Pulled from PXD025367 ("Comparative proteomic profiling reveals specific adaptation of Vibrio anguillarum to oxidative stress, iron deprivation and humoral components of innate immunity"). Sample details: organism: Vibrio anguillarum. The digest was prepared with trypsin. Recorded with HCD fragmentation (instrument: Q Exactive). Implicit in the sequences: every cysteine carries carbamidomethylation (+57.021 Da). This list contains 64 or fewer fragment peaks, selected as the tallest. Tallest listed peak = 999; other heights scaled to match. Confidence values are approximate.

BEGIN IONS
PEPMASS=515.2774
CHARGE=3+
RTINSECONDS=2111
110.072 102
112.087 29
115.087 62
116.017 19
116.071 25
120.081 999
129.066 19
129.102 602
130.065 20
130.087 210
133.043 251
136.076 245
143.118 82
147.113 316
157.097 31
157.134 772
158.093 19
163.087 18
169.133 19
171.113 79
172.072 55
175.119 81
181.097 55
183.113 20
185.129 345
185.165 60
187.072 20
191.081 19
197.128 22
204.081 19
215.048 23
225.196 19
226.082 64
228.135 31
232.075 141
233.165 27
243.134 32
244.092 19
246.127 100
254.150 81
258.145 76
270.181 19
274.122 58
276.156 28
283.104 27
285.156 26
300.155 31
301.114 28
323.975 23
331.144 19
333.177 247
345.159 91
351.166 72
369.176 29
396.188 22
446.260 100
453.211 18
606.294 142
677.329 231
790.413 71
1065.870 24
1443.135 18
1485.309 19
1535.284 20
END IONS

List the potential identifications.
  ALENGLGVIACIGEK (secure, 99%)

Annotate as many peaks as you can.
129.102 is y1-H2O, 130.087 is y1-NH3, 133.043 is Imm-C(cam), 147.113 is y1, 157.134 is a2, 185.129 is b2, 228.135 is internal GLG, 258.145 is y2-H2O, 270.181 is internal LGV, 276.156 is y2, 283.104 is internal ENG-H2O, 285.156 is internal NGL, 300.155 is internal IGE, 301.114 is internal ENG, 331.144 is internal CIG, 333.177 is y3, 345.159 is internal IAC, 446.260 is y4, 606.294 is y5, 677.329 is y6, 790.413 is y7

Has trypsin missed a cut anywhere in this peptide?
It has none.

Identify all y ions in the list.
y1, y2, y3, y4, y5, y6 and y7.